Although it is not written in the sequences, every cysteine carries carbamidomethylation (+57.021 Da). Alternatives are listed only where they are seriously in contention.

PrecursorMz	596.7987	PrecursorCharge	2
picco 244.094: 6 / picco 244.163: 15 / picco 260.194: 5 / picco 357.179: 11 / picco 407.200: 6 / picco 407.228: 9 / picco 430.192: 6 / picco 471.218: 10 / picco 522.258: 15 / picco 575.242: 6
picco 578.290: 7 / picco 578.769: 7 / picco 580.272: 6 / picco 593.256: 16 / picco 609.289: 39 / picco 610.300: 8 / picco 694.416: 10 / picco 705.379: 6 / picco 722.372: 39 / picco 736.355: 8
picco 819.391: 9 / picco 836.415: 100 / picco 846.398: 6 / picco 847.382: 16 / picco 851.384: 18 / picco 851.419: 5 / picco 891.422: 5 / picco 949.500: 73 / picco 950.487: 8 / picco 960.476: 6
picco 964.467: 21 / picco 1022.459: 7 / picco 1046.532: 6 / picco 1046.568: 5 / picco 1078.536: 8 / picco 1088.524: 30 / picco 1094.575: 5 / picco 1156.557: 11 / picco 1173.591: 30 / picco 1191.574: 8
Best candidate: NEINISDYPK, near certain
PTMs: none | Elemental formula: C52H81N13O19 | Precursor mass error: +4.8 ppm | Intensity explained: 55% | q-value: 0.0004 | Protein match: T9SS C-terminal target domain-containing protein (D1632_14900, A0A3M7L9F9) | Organism: Chryseobacterium nematophagum | Precursor neutral mass: 1191.583 Da | Cleavage: one end was not made by the enzyme | Order not shown by the fragments: P9-K10
Peak labels: y7 at 836.415; y8 at 949.500; y5 at 609.289; y6 at 722.372; y2 at 244.163; y4 at 522.258; b3 at 357.179; b4 at 471.218; y3 at 407.228; y7-NH3 at 819.391; y9 at 1078.536; b2 at 244.094; int(NISD) at 430.192

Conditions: Sample species: Chryseobacterium nematophagum. Experimental condition: material: culture supernatant (secreted proteins); genotype: wild type; time: overnight culture; extract: TCA precipitation. Cleaved with trypsin. Acquisition was done on timsTOF HT.